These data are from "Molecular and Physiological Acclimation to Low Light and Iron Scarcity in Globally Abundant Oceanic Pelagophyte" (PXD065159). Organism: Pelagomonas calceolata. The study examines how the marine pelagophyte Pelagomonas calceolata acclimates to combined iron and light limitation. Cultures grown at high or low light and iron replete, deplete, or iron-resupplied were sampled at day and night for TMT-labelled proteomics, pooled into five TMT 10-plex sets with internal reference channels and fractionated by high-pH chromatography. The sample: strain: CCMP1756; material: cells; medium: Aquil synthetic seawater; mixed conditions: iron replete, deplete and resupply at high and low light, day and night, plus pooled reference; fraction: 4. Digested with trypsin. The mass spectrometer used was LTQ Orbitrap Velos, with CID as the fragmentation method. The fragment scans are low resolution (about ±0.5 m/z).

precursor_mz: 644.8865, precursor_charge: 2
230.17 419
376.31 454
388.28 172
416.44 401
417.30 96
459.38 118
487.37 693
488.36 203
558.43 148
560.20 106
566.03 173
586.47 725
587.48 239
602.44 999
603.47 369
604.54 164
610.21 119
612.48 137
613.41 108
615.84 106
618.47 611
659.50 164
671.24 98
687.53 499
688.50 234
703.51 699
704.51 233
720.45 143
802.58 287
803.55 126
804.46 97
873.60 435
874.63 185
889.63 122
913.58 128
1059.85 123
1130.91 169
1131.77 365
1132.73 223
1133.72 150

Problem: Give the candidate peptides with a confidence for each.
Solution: (tmt)-WAVTPEK(tmt)
Estimated probability: 0.98

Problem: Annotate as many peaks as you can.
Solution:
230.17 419 unassigned
376.31 454 y1
388.28 172 a1
416.44 401 b1
417.30 96 b1 13C
459.38 118 a2
487.37 693 b2
488.36 203 unassigned
558.43 148 a3
560.20 106 unassigned
566.03 173 unassigned
586.47 725 b3
587.48 239 b3 13C
602.44 999 y3
603.47 369 y3 13C
604.54 164 unassigned
610.21 119 unassigned
612.48 137 unassigned
613.41 108 unassigned
615.84 106 unassigned
618.47 611 unassigned
659.50 164 a4
671.24 98 unassigned
687.53 499 b4
688.50 234 b4 13C
703.51 699 y4
704.51 233 y4 13C
720.45 143 unassigned
802.58 287 y5
803.55 126 y5 13C
804.46 97 unassigned
873.60 435 y6
874.63 185 y6 13C
889.63 122 unassigned
913.58 128 b6
1059.85 123 unassigned
1130.91 169 unassigned
1131.77 365 unassigned
1132.73 223 unassigned
1133.72 150 unassigned

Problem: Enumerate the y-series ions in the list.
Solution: y1, y3, y4, y5 and y6.

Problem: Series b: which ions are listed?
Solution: b1, b2, b3, b4 and b6.

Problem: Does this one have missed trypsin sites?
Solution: There are none.

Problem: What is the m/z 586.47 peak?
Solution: That peak, m/z 586.47, is b3: the first 3 residues (WAV), charge 1+.